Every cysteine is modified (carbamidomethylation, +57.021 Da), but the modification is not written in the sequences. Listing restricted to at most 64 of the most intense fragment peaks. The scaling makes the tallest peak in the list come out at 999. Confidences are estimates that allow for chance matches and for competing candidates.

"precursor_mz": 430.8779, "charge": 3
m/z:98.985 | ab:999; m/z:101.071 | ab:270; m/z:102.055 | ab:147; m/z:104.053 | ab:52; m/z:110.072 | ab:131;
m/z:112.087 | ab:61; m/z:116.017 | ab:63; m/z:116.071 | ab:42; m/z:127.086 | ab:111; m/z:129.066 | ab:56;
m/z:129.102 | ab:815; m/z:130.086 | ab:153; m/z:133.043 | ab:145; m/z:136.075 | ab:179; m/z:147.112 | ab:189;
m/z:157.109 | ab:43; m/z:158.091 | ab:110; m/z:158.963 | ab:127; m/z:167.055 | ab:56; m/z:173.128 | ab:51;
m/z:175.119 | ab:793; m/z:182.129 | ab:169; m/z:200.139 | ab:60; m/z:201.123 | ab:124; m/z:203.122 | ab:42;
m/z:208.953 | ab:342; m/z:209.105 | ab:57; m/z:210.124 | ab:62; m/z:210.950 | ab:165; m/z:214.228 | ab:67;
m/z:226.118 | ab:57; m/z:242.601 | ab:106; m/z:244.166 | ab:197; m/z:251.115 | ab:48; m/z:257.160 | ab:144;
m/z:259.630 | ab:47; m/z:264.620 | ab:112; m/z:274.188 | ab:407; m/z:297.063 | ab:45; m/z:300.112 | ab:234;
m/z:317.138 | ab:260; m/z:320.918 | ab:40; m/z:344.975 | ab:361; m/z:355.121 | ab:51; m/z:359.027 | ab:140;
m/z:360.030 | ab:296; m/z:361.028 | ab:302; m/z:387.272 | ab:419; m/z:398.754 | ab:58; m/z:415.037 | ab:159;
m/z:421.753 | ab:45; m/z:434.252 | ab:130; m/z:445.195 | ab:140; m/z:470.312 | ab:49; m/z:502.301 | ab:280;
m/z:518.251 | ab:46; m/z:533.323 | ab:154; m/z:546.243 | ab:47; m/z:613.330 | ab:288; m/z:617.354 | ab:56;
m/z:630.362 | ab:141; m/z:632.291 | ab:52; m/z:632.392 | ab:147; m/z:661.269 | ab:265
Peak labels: 101.07: imm. Q, 112.09: imm. R-NH3, 133.04: a1, 157.11: y1-H2O, 158.09: y1-NH3, 175.12: y1, 257.16: y2-NH3, 264.62: b4-H2O^2, 274.19: y2, 300.11: b2-NH3, 317.14: b2, 387.27: y3, 445.20: b3, 502.30: y4, 518.25: a4, 546.24: b4, 613.33: y5-NH3, 630.36: y5, 661.27: b5
Shortlist:
* CRQTDQDIVR, secure
Modified residues: only the fixed ones
Formula: C50H87N19O19S
Monoisotopic mass: 1289.6146 Da
Mass error: -2.1 ppm
Explained intensity: 38%
Bonds covered: 8 of 9
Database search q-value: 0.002
Protein: V-type proton ATPase subunit E (DPMN_054015, A0A9D4HSQ5)
Location: 136-145
Stretches of unproven order: C1-R2

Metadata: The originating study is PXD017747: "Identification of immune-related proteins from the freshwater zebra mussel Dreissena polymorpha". Species of origin: Dreissena polymorpha. Digestion was done with trypsin. Acquired on Q Exactive HF.